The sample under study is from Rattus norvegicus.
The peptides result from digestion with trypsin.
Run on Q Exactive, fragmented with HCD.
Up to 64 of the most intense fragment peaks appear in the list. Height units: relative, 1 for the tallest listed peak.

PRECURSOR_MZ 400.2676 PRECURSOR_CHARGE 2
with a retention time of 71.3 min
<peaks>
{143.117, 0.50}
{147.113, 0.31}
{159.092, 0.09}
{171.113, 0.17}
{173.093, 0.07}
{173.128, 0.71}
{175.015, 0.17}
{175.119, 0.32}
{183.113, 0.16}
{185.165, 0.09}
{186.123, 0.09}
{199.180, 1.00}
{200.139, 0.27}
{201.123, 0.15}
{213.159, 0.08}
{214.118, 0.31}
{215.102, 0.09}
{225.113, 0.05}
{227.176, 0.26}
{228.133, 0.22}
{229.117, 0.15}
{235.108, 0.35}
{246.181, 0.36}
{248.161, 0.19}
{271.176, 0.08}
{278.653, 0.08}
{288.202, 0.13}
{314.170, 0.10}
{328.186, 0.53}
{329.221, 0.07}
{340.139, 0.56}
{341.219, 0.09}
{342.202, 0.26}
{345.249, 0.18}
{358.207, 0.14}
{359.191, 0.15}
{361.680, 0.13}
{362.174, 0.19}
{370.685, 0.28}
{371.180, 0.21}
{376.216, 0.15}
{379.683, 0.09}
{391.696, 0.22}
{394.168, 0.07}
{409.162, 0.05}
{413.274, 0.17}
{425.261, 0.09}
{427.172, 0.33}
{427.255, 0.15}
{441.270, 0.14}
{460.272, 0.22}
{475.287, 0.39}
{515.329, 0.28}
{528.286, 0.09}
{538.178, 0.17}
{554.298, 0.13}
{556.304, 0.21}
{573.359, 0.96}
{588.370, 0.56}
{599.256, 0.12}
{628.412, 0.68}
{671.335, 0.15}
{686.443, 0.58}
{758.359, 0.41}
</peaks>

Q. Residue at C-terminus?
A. Lysine, i.e. K.

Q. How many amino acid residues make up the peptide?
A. Its length is 7 residues.

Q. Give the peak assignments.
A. y1 = 147.113 | y2 = 246.181 | y3 = 345.249 | y4 = 460.272 | y5 = 573.359 | y6 = 686.443 | b2 = 227.176 | a2 = 199.180 | int DVV = 314.170 | int LDV = 328.186 | int LLD = 342.202 | int LDVV = 427.255 | int LLDV = 441.270

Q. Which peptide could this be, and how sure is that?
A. ILLDVVK
Assignment confidence: high, 99%

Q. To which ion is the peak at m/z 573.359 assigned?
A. The ion y5 gives the peak at m/z 573.359; it corresponds to the last 5 residues (LDVVK), charge 1+.